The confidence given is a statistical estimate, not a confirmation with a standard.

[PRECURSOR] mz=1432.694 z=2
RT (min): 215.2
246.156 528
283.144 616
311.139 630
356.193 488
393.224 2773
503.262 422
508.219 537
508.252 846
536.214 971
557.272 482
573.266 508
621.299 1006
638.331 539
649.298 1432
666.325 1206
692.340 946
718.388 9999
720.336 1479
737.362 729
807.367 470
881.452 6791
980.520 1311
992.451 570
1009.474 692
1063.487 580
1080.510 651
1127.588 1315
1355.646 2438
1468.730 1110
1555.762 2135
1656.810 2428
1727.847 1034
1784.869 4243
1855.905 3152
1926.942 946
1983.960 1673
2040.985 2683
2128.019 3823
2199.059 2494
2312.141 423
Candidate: YFAGNLASGGAAGATSLC[+125.0477]FVYPLDFAR
Reliability: confident, 99%
Close rivals: none in contention
Mods: N-ethylmaleimide on C18 | Formula: C132H190N32O38S | Theoretical neutral mass: 2863.3640 Da | Matched intensity: 92% | Backbone bonds with an ion: 20 of 26 | Source protein: ADP,ATP carrier protein (sesB, Q26365) | Position in protein: 127-153 | Species: Drosophila melanogaster | Observed mass: 2863.373 Da
Peak identities:
246.156 528 "y2"
283.144 616 "a2"
311.139 630 "b2"
356.193 488 "int AGNL"
393.224 2773 "y3"
503.262 422 "unassigned"
508.219 537 "unassigned"
508.252 846 "y4"
536.214 971 "b5-NH3"
557.272 482 "unassigned"
573.266 508 "unassigned"
621.299 1006 "unassigned"
638.331 539 "a6"
649.298 1432 "b6-NH3"
666.325 1206 "b6"
692.340 946 "unassigned"
718.388 9999 "y6"
720.336 1479 "b7-NH3"
737.362 729 "b7"
807.367 470 "b8-NH3"
881.452 6791 "y7"
980.520 1311 "y8"
992.451 570 "b11-NH3"
1009.474 692 "b11"
1063.487 580 "b12-NH3"
1080.510 651 "b12"
1127.588 1315 "y9"
1355.646 2438 "y10"
1468.730 1110 "y11"
1555.762 2135 "y12"
1656.810 2428 "y13"
1727.847 1034 "y14"
1784.869 4243 "y15"
1855.905 3152 "y16"
1926.942 946 "y17"
1983.960 1673 "unassigned"
2040.985 2683 "y19"
2128.019 3823 "y20"
2199.059 2494 "y21"
2312.141 423 "y22"

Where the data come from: Sample origin: Drosophila melanogaster. Sample conditions: strain: S2R+; material: cells; genotype: control knockdown (lacZ dsRNA). Enzymatic digestion was performed using trypsin. MS2 spectra: HCD, acquired on Q Exactive Plus.